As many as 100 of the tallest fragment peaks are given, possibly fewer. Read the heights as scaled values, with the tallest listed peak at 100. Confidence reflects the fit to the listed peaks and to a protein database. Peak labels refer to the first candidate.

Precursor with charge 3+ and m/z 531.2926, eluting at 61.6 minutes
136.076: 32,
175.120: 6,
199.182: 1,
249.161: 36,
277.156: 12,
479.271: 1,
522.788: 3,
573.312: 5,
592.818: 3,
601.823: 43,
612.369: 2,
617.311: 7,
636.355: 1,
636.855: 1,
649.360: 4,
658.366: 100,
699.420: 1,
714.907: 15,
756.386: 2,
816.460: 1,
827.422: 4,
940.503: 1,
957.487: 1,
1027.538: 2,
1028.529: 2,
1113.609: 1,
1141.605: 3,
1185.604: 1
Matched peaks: {"y1 +R": 175.12, "y5": 617.31, "y8++ +LAR": 479.27, "y9++ +S": 522.79, "y10++ +T": 573.31, "y11++ +G": 601.82, "y12++ +L": 658.37, "y13++ +L": 714.91, "b2 +YL": 277.16, "y6-NH3": 756.39, "y7-NH3": 827.42, "y8-NH3": 940.50, "y9-NH3": 1027.54, "y11-NH3": 1185.60, "y11-H2O++": 592.82, "y12-H2O++": 649.36, "a2": 249.16, "immonium Y": 136.08}
Rank 1: YLLGTSLARPC[Carboxymethyl]IAR - confident, 99%
PTMs: carboxymethylation on C11
Precursor mass error: +0.5 ppm
Matched intensity: 95%
Bonds covered: 8 of 13
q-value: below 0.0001
Source protein: Argininosuccinate synthase (Ass1, P16460)
Location: 87-100
Organism: Mus musculus
Residues whose order the peaks leave open: L7-R9, P10-A13

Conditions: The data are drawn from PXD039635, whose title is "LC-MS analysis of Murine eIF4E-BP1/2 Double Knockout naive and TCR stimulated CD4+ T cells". The analysed material came from Mus musculus. Sample details: material: CD4+ T cells. Proteolytic enzyme: trypsin. MS/MS acquired on Orbitrap Fusion.